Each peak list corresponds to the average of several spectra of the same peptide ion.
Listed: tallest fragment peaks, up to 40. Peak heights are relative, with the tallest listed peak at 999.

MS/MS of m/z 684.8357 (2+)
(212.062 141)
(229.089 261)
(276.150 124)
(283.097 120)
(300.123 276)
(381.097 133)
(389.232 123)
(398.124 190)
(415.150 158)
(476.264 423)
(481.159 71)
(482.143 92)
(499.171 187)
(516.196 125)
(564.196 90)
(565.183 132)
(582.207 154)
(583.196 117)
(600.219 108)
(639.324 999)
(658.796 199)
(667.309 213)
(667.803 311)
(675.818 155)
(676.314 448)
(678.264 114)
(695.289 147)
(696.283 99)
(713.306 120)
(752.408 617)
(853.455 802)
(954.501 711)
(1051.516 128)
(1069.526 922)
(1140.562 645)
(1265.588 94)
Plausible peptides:
  NNADTTIYSIEK: near certain
Mods: none; Molecular formula: C58H93N15O23; Theoretical neutral mass: 1367.6569 Da; Matched intensity: 80%; Backbone bonds with an ion: 9 of 11; Order taken from the database: E11-K12
Assigned peaks:
(212.062 141) [b2-NH3]
(229.089 261) [b2]
(276.150 124) [y2]
(283.097 120) [b3-NH3]
(300.123 276) [b3]
(381.097 133) [n/a]
(389.232 123) [y3]
(398.124 190) [b4-NH3]
(415.150 158) [b4]
(476.264 423) [y4]
(481.159 71) [n/a]
(482.143 92) [n/a]
(499.171 187) [b5-NH3]
(516.196 125) [b5]
(564.196 90) [n/a]
(565.183 132) [n/a]
(582.207 154) [n/a]
(583.196 117) [n/a]
(600.219 108) [b6-NH3]
(639.324 999) [y5]
(658.796 199) [n/a]
(667.309 213) [n/a]
(667.803 311) [n/a]
(675.818 155) [precursor-H2O 2+]
(676.314 448) [precursor-NH3 2+]
(678.264 114) [n/a]
(695.289 147) [n/a]
(696.283 99) [n/a]
(713.306 120) [b7-NH3]
(752.408 617) [y6]
(853.455 802) [y7]
(954.501 711) [y8]
(1051.516 128) [y9-H2O]
(1069.526 922) [y9]
(1140.562 645) [y10]
(1265.588 94) [n/a]

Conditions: The analysed material came from Zea mays. Precursors were fragmented using CID.